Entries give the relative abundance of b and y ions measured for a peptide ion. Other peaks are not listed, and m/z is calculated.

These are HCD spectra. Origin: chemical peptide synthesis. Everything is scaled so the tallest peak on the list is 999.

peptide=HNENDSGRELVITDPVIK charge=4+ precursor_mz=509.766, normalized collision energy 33
147.113 164 y1
228.663 76 y4^2+
252.109 174 b2
260.197 210 y2
359.265 17 y3
381.152 44 b3
393.242 21 y7^2+
455.692 22 b8^2+
456.318 725 y4
495.195 49 b4
520.213 482 b9^2+
571.345 123 y5
576.755 999 b10^2+
610.222 100 b5
626.289 725 b11^2+
672.393 480 y6
682.831 51 b12^2+
785.477 146 y7
1152.503 20 b10

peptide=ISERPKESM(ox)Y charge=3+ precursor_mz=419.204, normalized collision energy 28
182.081 100 y1
201.123 27 b2
463.724 24 y7^2+
486.267 24 b4
528.245 91 y8^2+
571.761 999 y9^2+
770.339 21 y6

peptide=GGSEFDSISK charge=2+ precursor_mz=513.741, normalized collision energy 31
115.050 77 b2
147.113 153 y1
202.082 193 b3
234.145 341 y2
331.125 51 b4
347.229 65 y3
348.682 30 y6^2+
413.203 8 y7^2+
434.261 214 y4
456.719 59 y8^2+
478.193 23 b5
549.288 387 y5
696.356 999 y6
825.399 236 y7
912.431 104 y8

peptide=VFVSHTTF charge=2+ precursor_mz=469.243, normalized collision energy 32
166.086 519 y1
247.144 811 b2
267.134 104 y2
336.179 25 b6^2+
368.182 50 y3
419.708 29 y7^2+
505.241 423 y4
592.273 539 y5
671.351 53 b6
691.341 999 y6
772.399 30 b7
838.409 586 y7

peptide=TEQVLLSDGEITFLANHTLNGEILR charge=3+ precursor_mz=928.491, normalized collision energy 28
175.119 55 y1
231.098 207 b2
288.203 19 y2
359.156 685 b3
401.287 34 y3
458.225 484 b4
526.796 12 y9^2+
571.309 267 b5
587.351 29 y5
619.336 19 y11^2+
675.878 23 y12^2+
684.393 159 b6
701.394 43 y6
749.412 42 y13^2+
771.425 30 b7
799.936 86 y14^2+
814.478 35 y7
856.478 76 y15^2+
915.526 67 y8
920.999 35 y16^2+
949.510 245 y17^2+
1007.024 266 y18^2+
1042.039 103 b19^2+
1050.540 999 y19^2+
1052.585 63 y9
1099.060 90 b20^2+
1107.082 742 y20^2+
1163.624 666 y21^2+
1166.628 90 y10
1213.158 225 y22^2+
1237.665 111 y11
1277.187 50 y23^2+
1350.749 60 y12
1497.817 43 y13
1598.865 32 y14

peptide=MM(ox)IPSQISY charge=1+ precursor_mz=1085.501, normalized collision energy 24
279.083 30 b2
392.167 80 b3
489.220 15 b4
510.256 16 y4
576.252 24 b5
694.341 999 y6
704.311 275 b6
807.425 190 y7
817.395 692 b7
904.427 191 b8
954.460 9 y8

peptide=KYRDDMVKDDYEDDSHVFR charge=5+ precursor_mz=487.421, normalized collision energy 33
175.119 477 y1
279.661 495 y4^2+
282.150 39 b4^2+
322.187 689 y2
323.177 831 y5^2+
339.664 67 b5^2+
380.690 197 y6^2+
384.522 30 b9^3+
389.840 24 y9^3+
405.184 52 b6^2+
421.256 999 y3
422.864 40 b10^3+
438.204 374 y7^2+
454.718 86 b7^2+
477.219 20 b11^3+
502.725 255 y8^2+
509.223 74 y12^3+
518.766 26 b8^2+
542.246 15 y13^3+
558.315 211 y4
558.575 21 b13^3+
563.294 28 b4
576.279 70 b9^2+
584.257 150 y9^2+
585.926 39 y14^3+
624.269 22 y15^3+
633.793 71 b10^2+
641.770 72 y10^2+
645.347 128 y5
678.321 45 b5
699.284 80 y11^2+
715.324 34 b11^2+
760.374 102 y6
763.331 75 y12^2+
779.846 18 b12^2+
809.361 39 b6
837.359 27 b13^2+
875.401 144 y7
894.873 16 b14^2+
908.429 72 b7
1004.443 66 y8
1167.506 15 y9